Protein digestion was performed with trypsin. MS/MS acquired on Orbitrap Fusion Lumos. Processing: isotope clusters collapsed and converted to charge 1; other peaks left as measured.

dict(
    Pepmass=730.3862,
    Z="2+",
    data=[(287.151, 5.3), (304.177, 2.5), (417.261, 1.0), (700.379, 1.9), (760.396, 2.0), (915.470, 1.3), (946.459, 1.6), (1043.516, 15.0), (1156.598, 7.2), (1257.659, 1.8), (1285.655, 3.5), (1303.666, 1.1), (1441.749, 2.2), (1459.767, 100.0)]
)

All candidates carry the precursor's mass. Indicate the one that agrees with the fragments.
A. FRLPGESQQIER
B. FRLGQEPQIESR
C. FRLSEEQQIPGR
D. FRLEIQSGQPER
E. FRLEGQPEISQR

Answer: A

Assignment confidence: almost certain
Fragment ions:
760.40: y6+
946.46: y8+
304.18: b2+
417.26: b3+
700.38: b6+
915.47: b8+
1285.66: b11+
287.15: b2-NH3+
1257.66: a11+
1459.77: precursor+